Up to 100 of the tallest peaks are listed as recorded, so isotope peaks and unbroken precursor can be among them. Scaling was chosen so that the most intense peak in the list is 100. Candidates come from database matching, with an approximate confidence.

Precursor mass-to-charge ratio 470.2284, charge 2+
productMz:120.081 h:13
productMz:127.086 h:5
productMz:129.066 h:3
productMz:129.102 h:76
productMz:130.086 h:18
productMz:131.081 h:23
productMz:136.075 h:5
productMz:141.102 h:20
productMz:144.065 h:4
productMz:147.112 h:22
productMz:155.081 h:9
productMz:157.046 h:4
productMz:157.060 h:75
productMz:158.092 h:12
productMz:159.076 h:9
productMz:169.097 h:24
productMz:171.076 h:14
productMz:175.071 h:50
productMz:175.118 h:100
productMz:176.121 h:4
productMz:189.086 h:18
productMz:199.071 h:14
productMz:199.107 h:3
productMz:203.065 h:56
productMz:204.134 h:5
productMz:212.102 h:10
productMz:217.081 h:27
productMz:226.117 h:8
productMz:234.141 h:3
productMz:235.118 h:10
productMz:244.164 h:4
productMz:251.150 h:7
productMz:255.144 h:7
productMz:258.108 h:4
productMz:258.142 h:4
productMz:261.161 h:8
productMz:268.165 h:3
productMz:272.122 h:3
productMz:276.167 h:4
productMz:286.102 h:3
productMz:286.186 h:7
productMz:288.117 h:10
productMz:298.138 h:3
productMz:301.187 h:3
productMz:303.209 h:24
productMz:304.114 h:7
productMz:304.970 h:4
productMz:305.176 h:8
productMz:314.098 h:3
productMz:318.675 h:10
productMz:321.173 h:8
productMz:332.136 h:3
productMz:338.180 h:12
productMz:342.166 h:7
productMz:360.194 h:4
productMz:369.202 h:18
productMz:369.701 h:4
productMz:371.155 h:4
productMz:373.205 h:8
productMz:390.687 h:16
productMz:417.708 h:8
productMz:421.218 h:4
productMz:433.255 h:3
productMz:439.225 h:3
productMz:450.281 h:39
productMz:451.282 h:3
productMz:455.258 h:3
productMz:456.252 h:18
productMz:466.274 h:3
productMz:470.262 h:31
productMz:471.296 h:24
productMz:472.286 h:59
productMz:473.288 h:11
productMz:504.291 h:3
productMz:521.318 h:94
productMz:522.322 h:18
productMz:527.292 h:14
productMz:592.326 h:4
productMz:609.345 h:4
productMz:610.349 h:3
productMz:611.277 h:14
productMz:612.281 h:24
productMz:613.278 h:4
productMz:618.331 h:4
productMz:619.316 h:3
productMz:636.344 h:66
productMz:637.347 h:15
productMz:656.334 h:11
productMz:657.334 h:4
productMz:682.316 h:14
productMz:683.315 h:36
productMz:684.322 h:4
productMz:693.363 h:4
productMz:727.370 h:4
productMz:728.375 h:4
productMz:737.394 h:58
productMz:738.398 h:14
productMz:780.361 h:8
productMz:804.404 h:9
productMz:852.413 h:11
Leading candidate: SDTDAFKR (0.99)
Modified residues: none | Formula: C39H62N12O15 | Intensity explained: 48% | Residues the ladder does not order: none
Fragment assignments: imm. F 120.081 | y1-NH3 158.092 | a2 175.071 | y1 175.118 | y1 M+1 176.121 | int. DT-CO 189.086 | int. DT-H2O 199.071 | b2 203.065 | int. DT 217.081 | y4(2+) 261.161 | b3-H2O 286.102 | y2-NH3 286.186 | int. TDA 288.117 | y2 303.209 | b3 304.114 | y5(2+) 318.675 | y6-H2O(2+) 360.194 | y6(2+) 369.202 | y6(2+) M+1 369.701 | y7-H2O(2+) 417.708 | y3-NH3 433.255 | y3 450.281 | y3 M+1 451.282 | y4-NH3 504.291 | y4 521.318 | y4 M+1 522.322 | y5-H2O 618.331 | y5-NH3 619.316 | y5 636.344 | y5 M+1 637.347 | y6 737.394 | y6 M+1 738.398 | y7 852.413

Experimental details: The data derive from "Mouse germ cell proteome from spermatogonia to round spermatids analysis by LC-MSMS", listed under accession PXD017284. Sample organism: Mus musculus. Proteins were subjected to digestion with trypsin. Spectra from Q Exactive HF, fragmentation method HCD.